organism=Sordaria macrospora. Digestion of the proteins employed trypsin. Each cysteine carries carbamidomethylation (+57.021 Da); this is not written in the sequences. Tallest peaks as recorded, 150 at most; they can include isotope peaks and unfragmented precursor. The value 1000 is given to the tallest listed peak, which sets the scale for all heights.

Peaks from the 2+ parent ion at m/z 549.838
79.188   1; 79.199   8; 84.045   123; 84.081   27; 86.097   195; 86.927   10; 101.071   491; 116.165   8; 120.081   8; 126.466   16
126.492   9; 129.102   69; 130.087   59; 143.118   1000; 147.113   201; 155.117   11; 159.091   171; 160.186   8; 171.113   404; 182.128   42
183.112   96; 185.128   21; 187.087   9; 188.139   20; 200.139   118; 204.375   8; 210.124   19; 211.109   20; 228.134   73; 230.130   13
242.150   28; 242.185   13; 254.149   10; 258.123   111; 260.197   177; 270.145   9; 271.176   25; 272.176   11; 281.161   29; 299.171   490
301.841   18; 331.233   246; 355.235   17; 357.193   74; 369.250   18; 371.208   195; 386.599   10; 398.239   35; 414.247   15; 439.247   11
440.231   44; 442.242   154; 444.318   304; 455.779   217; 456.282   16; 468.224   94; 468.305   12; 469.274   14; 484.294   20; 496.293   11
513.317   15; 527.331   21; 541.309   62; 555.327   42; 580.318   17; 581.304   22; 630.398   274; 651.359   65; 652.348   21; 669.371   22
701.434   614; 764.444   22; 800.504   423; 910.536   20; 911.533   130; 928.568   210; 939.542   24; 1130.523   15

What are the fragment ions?
y1: 147.11
y2: 260.20
y3: 331.23
y4: 444.32
y5: 630.40
y6: 701.43
y7: 800.50
y8: 928.57
b2: 171.11
b3: 299.17
b4: 398.24
b5: 469.27
y1-H2O: 129.10
y1-NH3: 130.09
y2-H2O: 242.19
y8-NH3: 911.53
b3-H2O: 281.16
a2: 143.12
a3: 271.18
LA internal: 185.13
QV-CO internal: 200.14
QV internal: 228.13
AW-CO internal: 230.13
IQ internal: 242.15
AW internal: 258.12
VAW internal: 357.19
AWL internal: 371.21
AWLA internal: 442.24
WLAL internal: 484.29
Imm-Q-NH3: 84.05
Imm-K-NH3: 84.08
Imm-L/I: 86.10
Imm-Q: 101.07
Imm-W: 159.09

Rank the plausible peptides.
GIQVAWLALK
Estimated confidence: 99%

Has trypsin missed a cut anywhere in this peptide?
No, none.

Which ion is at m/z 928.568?
m/z 928.568 = y8; the last 8 residues (QVAWLALK), charge 1+.

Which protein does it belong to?
VWFA domain-containing protein (SMACR_00467, A0A8S9A381), residues 92 to 101.